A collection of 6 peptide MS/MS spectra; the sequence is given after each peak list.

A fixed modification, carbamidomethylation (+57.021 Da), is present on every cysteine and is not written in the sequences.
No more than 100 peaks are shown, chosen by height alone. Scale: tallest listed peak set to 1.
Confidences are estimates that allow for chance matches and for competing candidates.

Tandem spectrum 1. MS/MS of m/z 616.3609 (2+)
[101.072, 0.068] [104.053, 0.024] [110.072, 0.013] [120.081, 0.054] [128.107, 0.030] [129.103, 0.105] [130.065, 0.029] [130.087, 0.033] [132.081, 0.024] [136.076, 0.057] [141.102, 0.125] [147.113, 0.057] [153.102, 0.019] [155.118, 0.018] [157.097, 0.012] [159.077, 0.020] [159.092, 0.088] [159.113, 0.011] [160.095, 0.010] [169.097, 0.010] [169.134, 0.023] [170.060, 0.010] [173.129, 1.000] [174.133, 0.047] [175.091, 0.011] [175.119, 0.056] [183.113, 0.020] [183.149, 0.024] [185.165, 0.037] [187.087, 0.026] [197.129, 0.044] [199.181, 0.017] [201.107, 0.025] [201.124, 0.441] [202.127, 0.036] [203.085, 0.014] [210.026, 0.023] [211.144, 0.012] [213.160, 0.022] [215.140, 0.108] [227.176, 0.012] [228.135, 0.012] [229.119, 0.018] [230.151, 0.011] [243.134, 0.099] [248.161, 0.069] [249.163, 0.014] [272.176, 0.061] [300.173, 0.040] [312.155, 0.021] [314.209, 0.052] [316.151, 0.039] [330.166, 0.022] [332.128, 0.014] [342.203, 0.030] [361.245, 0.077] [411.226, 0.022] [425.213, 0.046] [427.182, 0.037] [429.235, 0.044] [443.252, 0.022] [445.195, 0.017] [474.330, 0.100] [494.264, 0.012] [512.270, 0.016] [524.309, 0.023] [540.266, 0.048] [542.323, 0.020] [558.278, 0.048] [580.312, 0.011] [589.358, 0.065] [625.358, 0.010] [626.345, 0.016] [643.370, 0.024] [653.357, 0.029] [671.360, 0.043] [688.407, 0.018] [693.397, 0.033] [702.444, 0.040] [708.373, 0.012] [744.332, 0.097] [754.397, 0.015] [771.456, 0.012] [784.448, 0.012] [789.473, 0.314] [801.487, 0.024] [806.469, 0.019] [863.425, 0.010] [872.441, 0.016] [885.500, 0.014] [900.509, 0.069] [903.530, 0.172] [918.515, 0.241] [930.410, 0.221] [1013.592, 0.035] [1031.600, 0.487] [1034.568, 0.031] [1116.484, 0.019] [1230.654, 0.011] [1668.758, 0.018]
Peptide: TVLESLDLLTK, 99%
Monoisotopic mass: 1230.7071 Da; Matched intensity: 66%; Order taken from the database: T1-V2
Annotation: {"147.113": "y1", "248.161": "y2", "361.245": "y3", "474.330": "y4", "589.358": "y5", "702.444": "y6", "789.473": "y7", "918.515": "y8", "1031.600": "y9", "201.124": "b2", "314.209": "b3", "443.252": "b4", "643.370": "b6", "129.103": "y1-H2O", "130.087": "y1-NH3", "230.151": "y2-H2O", "771.456": "y7-H2O", "900.509": "y8-H2O", "1013.592": "y9-H2O", "183.113": "b2-H2O", "512.270": "b5-H2O", "625.358": "b6-H2O", "173.129": "a2", "185.165": "int VL-CO", "197.129": "int LT-H2O", "199.181": "int LL-CO", "213.160": "int VL", "215.140": "int LT", "227.176": "int LL", "229.119": "int LD", "243.134": "int LE", "312.155": "int LES-H2O", "316.151": "int SLD", "330.166": "int LES", "342.203": "int VLE", "429.235": "int VLES", "445.195": "int ESLD", "174.133": "a2 iso1", "202.127": "b2 iso1", "249.163": "y2 iso1"}

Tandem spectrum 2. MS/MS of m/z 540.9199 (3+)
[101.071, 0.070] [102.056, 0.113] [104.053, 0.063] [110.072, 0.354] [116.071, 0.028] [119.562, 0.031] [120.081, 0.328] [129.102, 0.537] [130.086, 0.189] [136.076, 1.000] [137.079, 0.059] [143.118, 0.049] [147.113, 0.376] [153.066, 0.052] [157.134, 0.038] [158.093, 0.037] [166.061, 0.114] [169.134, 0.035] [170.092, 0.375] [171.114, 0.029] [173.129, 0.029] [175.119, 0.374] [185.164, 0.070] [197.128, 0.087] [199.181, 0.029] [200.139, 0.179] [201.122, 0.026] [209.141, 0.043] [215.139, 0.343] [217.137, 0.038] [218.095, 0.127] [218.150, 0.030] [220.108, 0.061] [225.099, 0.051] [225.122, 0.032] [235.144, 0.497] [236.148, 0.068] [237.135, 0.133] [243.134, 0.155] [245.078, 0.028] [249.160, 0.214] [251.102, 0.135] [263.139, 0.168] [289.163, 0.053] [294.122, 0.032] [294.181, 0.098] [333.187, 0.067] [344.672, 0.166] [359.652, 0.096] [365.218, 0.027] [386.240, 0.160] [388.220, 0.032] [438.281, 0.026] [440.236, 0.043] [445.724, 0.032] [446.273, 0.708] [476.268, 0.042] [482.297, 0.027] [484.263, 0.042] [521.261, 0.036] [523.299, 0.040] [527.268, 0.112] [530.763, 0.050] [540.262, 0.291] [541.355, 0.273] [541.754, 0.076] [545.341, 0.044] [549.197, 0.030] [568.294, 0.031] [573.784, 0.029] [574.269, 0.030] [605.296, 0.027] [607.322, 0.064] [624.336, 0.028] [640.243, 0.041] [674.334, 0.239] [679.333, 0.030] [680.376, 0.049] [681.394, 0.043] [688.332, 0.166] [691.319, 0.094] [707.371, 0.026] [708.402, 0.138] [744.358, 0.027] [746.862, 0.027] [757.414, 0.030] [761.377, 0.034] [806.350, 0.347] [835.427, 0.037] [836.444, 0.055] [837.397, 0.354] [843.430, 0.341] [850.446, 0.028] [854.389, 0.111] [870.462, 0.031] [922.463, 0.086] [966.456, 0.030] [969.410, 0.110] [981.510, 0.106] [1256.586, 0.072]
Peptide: NMTQSHSEVGNAAFK, 99%
Monoisotopic mass: 1619.7362 Da; Matched intensity: 23%; From protein: ADP-ribosylation factor GTPase activating protein 1, putative (Tb11.01.6060, Q381Z1); Order taken from the database: N1-M2, T3-Q4, S5-H6, E8-V9, G10-A12
Annotation: {"147.113": "y1", "294.181": "y2", "365.218": "y3", "607.322": "y6", "835.427": "y8", "922.463": "y9", "573.784": "y11++", "688.332": "y13++", "129.102": "y1-H2O", "130.086": "y1-NH3", "521.261": "y10-H2O++", "1256.586": "y12-H2O", "679.333": "y13-H2O++", "218.095": "a2", "101.071": "immonium Q", "102.056": "immonium E", "104.053": "immonium M", "110.072": "immonium H", "120.081": "immonium F"}

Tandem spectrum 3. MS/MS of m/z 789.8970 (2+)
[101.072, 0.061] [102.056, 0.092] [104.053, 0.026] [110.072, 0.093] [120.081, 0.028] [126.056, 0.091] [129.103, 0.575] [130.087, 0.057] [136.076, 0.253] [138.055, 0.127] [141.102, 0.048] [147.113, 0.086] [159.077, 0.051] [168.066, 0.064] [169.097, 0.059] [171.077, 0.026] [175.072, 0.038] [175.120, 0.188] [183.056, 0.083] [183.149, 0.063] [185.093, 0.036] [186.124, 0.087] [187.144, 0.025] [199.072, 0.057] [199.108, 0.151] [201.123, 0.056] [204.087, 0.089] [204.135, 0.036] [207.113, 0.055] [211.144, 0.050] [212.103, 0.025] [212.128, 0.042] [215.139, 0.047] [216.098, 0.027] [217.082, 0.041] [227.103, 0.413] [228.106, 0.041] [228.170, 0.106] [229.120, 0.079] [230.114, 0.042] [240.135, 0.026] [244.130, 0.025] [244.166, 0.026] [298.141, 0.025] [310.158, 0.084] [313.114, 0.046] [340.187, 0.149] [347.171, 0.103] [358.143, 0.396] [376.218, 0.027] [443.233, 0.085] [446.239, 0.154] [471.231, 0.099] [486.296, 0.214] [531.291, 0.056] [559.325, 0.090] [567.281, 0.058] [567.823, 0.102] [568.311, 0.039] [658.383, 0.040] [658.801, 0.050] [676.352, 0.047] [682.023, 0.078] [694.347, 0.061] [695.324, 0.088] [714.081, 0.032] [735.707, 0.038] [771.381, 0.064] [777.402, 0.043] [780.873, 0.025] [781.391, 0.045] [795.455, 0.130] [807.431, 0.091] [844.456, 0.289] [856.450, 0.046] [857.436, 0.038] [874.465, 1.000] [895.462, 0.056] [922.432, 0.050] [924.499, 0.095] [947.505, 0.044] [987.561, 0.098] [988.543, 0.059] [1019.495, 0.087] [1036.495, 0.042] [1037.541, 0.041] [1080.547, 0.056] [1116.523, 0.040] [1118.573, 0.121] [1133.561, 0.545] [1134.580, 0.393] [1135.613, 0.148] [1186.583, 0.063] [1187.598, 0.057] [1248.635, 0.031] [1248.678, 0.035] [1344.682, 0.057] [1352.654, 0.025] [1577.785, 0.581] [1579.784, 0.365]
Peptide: YAPEMLPTATQTQK, 99%
Monoisotopic mass: 1577.7759 Da; Matched intensity: 25%; From protein: DM10 domain-containing protein (Tb11.47.0006, Q387A9); Order taken from the database: Y1-A2, P3-E4, A9-Q11, T12-Q13
Annotation: {"147.113": "y1", "376.218": "y3", "676.352": "y6", "777.402": "y7", "874.465": "y8", "987.561": "y9", "1118.573": "y10", "1344.682": "y12", "129.103": "y1-H2O", "130.087": "y1-NH3", "856.450": "y8-H2O", "857.436": "y8-NH3", "207.113": "a2", "781.391": "precursor-NH3++", "101.072": "immonium Q", "102.056": "immonium E", "104.053": "immonium M", "136.076": "immonium Y"}

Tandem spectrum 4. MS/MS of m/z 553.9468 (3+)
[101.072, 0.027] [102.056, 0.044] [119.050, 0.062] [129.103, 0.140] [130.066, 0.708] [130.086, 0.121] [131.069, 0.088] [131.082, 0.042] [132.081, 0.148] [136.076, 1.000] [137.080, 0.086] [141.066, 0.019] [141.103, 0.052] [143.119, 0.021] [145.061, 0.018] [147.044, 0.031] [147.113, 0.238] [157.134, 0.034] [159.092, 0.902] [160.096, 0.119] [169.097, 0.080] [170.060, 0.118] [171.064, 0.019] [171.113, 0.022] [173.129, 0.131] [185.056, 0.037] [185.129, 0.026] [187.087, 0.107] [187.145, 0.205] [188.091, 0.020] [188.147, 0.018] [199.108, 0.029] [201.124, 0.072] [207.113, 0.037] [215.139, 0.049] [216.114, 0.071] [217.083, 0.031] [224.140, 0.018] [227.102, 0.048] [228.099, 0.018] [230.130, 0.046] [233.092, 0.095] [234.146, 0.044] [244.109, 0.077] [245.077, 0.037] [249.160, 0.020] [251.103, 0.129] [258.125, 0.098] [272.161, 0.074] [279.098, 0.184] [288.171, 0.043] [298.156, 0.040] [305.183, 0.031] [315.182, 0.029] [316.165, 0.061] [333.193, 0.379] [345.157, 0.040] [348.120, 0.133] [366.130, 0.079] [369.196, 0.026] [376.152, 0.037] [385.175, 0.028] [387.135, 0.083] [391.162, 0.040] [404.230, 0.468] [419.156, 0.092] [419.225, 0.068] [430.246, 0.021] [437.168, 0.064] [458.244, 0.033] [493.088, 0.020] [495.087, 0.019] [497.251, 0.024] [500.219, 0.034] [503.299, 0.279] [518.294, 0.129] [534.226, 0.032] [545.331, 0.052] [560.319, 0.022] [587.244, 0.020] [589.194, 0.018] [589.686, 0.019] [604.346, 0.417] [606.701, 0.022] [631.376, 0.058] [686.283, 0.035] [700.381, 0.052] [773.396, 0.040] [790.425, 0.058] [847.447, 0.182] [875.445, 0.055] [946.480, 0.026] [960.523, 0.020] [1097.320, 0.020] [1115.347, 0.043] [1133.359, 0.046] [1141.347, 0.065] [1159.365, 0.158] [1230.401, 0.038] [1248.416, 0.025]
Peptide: TLPECLADEIVNASK, 90%
Monoisotopic mass: 1658.8185 Da; Matched intensity: 13%; From protein: 40S ribosomal protein S5, putative (Tb11.02.4170, Q385D9); Order taken from the database: T1-L2, P3-L6, D8-E9
Annotation: {"147.113": "y1", "234.146": "y2", "305.183": "y3", "419.225": "y4", "518.294": "y5", "631.376": "y6", "875.445": "y8", "946.480": "y9", "215.139": "b2", "129.103": "y1-H2O", "130.086": "y1-NH3", "187.145": "a2", "102.056": "immonium E", "188.147": "a2 iso1"}

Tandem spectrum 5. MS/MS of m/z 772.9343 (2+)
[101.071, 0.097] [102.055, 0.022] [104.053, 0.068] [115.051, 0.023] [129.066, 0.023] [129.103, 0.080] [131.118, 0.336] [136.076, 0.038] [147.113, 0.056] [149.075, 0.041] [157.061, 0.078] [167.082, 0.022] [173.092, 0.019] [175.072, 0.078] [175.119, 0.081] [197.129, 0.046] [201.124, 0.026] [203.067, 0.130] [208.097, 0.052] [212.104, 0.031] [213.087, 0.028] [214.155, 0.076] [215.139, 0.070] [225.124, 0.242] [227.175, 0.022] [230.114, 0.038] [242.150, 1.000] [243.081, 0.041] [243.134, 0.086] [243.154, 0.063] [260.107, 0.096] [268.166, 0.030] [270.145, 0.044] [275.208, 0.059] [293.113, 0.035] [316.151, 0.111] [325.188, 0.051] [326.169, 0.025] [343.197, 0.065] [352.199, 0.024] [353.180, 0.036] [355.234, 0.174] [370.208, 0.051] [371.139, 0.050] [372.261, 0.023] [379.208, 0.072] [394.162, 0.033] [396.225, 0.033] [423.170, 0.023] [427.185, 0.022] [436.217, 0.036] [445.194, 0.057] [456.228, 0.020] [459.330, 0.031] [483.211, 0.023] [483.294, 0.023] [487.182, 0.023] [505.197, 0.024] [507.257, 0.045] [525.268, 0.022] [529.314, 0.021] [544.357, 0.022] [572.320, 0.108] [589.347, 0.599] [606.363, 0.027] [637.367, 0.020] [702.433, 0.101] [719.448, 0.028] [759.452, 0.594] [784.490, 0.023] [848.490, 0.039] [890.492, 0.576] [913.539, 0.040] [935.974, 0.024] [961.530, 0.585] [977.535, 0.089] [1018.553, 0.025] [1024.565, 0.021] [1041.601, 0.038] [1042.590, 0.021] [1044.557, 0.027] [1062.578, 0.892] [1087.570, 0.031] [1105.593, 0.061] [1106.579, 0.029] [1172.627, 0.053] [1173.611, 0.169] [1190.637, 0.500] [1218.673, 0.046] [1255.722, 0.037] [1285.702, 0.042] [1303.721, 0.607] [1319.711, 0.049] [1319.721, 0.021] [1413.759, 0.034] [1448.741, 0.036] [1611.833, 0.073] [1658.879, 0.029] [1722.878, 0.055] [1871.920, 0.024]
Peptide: LQLQTAMGLPLGFR, 99%
Monoisotopic mass: 1543.8545 Da; Matched intensity: 70%; From protein: 3-methylcrotonyl-CoA carboxylase, putative (Tb08.10K10.840, Q57YQ4); Order taken from the database: L1-Q2, P10-L11, G12-F13
Annotation: {"175.119": "y1", "379.208": "y3", "589.347": "y5", "702.433": "y6", "759.452": "y7", "890.492": "y8", "961.530": "y9", "1062.578": "y10", "1190.637": "y11", "1303.721": "y12", "242.150": "b2", "355.234": "b3", "483.294": "b4", "572.320": "y5-NH3", "1172.627": "y11-H2O", "1173.611": "y11-NH3", "1285.702": "y12-H2O", "1413.759": "y13-H2O", "225.124": "b2-NH3", "637.367": "b6-H2O", "214.155": "a2", "173.092": "int TA", "212.104": "int QT-H2O", "230.114": "int QT", "260.107": "int AMG", "268.166": "int GLP", "325.188": "int LQT-H2O", "343.197": "int LQT", "370.208": "int QLQ", "101.071": "immonium Q", "104.053": "immonium M", "243.154": "b2 iso1"}

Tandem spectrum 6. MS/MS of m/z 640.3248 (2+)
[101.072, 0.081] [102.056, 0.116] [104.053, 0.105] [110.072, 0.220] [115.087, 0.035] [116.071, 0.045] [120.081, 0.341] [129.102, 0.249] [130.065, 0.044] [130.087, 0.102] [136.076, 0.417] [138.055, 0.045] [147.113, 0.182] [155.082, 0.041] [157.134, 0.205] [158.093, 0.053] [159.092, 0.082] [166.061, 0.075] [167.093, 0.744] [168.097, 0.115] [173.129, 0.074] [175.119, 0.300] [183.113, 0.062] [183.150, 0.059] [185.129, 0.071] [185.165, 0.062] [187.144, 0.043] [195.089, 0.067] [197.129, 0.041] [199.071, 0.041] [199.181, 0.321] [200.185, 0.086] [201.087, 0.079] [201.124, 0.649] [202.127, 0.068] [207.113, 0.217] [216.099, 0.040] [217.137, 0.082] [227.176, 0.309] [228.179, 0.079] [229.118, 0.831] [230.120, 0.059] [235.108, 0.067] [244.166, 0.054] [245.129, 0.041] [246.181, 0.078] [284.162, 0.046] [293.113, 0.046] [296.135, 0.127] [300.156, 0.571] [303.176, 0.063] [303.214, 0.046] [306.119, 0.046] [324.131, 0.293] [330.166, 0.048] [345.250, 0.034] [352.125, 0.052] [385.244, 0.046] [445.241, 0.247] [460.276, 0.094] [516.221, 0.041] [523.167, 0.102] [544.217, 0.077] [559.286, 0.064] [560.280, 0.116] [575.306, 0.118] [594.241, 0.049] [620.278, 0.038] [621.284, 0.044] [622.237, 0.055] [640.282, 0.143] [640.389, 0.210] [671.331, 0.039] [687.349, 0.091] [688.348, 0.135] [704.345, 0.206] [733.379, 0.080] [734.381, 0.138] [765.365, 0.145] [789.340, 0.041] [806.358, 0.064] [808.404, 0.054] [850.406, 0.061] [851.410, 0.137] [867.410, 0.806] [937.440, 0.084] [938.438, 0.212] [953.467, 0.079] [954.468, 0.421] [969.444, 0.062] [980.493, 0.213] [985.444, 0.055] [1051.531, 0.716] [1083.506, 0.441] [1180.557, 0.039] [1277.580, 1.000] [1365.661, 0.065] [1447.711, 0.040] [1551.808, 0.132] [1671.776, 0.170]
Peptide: VEAIYEDDVVK, 99%
Monoisotopic mass: 1278.6343 Da; Matched intensity: 36%; From protein: Uncharacterized protein (Tb09.160.1310, Q38FQ5); Order taken from the database: V1-E2
Annotation: {"147.113": "y1", "246.181": "y2", "345.250": "y3", "460.276": "y4", "575.306": "y5", "704.345": "y6", "867.410": "y7", "980.493": "y8", "1051.531": "y9", "229.118": "b2", "300.156": "b3", "129.102": "y1-H2O", "130.087": "y1-NH3", "201.124": "a2", "523.167": "int YEDD", "102.056": "immonium E", "136.076": "immonium Y", "202.127": "a2 iso1", "230.120": "b2 iso1"}

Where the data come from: This one is from Trypanosoma brucei. The proteins had been digested by trypsin. Instrument for these spectra: Q Exactive. Note that fragments of known charge are reported as if singly charged.